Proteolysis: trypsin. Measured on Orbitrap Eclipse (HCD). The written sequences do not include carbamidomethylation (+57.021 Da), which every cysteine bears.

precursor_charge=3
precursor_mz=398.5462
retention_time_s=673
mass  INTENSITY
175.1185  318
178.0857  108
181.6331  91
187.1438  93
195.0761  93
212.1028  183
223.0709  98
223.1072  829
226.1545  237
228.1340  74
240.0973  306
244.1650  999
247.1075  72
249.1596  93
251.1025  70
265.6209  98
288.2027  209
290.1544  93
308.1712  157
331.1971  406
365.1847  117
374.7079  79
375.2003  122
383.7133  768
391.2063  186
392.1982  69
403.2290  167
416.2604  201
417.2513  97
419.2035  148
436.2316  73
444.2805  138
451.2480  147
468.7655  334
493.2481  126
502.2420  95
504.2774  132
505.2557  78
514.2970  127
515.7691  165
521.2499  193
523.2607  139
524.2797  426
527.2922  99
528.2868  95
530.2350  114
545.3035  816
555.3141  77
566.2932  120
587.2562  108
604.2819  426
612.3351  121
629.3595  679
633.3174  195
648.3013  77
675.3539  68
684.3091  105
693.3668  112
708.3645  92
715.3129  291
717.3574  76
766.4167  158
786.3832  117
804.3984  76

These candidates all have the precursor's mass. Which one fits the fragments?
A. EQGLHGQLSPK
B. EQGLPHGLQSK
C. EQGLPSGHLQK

A fits best. Series b and y, matched ions: 7 for A, 3 for B and 3 for C.

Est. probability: 99%
Fragment matches:
mz,ion
226.1545,y2-H2O
240.0973,b2-H2O
244.1650,y2
308.1712,internal-GLH
331.1971,y3
374.7079,y7-H2O 2+
375.2003,y7-NH3 2+
383.7133,y7 2+
436.2316,internal-QGLH
444.2805,y4
468.7655,y9 2+
524.2797,y10-NH3 2+
555.3141,y5-NH3
604.2819,b6-H2O
612.3351,y6-NH3
629.3595,y6
766.4167,y7